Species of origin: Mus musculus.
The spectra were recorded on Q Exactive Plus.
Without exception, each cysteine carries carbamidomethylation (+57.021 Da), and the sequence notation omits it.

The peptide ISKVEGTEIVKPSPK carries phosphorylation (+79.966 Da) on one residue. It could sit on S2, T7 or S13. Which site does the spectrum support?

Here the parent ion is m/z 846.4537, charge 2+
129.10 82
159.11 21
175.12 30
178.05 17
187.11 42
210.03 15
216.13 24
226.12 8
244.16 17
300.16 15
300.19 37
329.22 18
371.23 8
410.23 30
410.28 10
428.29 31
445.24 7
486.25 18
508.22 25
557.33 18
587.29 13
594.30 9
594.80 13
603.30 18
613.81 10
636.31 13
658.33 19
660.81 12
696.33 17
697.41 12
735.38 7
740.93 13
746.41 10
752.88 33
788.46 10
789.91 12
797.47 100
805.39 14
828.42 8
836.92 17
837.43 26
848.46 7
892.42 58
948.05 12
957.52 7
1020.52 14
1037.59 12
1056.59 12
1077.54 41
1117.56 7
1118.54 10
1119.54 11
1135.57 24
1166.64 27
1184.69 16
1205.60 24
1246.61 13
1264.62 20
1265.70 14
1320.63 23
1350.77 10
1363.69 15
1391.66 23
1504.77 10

The answer is S13, corresponding to ISKVEGTEIVKPS(ph)PK. The site that agrees with y4+ at 508.22, y5+ at 636.31 and b11+ at 1184.69 is S13 and not T7. On the basis of b4+ at 428.29, y4+ at 508.22 and y10+ at 1135.57, the site that fits is S13, not S2.

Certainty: near certain
Annotation: {"129.10": "y1-H2O+", "216.13": "SK internal", "244.16": "y2+", "329.22": "b3+", "410.23": "y4-H3PO4+", "410.28": "b4-H2O+", "428.29": "b4+", "508.22": "y4+", "557.33": "b5+", "636.31": "y5+", "735.38": "y6+", "740.93": "y14-H3PO4++", "789.91": "y14++", "797.47": "p-H3PO4++", "848.46": "y7+", "957.52": "b9+", "1037.59": "y10-H3PO4+", "1056.59": "b10+", "1117.56": "y10-H2O+", "1118.54": "y10-NH3+", "1119.54": "y10-NH3+ iso1", "1135.57": "y10+", "1184.69": "b11+", "1246.61": "y11-H2O+", "1264.62": "y11+", "1265.70": "y12-H3PO4+", "1350.77": "b13-H3PO4+", "1363.69": "y12+"}